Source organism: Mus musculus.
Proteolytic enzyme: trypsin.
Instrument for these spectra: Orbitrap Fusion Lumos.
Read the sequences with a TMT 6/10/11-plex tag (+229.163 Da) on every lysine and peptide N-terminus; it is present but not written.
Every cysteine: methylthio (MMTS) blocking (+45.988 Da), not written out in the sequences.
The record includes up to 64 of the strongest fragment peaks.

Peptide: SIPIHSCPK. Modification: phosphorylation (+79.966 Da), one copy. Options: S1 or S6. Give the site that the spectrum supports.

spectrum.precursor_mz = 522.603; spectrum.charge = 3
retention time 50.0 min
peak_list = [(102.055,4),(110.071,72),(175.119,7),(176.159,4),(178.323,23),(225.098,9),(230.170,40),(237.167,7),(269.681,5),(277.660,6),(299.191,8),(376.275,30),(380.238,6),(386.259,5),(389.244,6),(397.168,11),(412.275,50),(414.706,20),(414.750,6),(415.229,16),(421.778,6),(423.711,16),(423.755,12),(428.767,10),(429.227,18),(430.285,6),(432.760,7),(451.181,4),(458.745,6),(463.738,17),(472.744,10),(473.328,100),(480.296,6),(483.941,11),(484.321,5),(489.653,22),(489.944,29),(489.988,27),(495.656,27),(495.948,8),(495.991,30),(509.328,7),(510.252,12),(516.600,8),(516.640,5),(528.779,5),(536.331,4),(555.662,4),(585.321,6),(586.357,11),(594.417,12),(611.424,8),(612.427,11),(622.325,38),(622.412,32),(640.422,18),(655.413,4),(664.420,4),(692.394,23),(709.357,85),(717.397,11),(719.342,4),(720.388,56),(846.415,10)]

So it is S1: S[+79.9663]IPIHSCPK. The site that agrees with b5^2+ at 429.227, y4 at 709.357 and b4 at 720.388 is S1 and not S6.

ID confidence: 0.99
What each peak is: 376.275 [y1], 473.328 [y2], 237.167 [y2^2+], 622.325 [y3], 709.357 [y4], 846.415 [y5], 423.711 [y5^2+], 528.779 [y7^2+], 585.321 [y8^2+], 397.168 [b1], 510.252 [b2], 720.388 [b4], 429.227 [b5^2+], 472.744 [b6^2+], 414.706 [y5-H2O^2+], 412.275 [b2-H3PO4], 509.328 [b3-H3PO4], 622.412 [b4-H3PO4], 380.238 [b5-H3PO4^2+], 423.755 [b6-H3PO4^2+], 463.738 [b6-H2O^2+], 692.394 [a4], 489.944 [precursor-H3PO4^3+], 516.600 [precursor-H2O^3+], 225.098 [int(HS)], 110.071 [imm(H)], 230.170 [whole tag]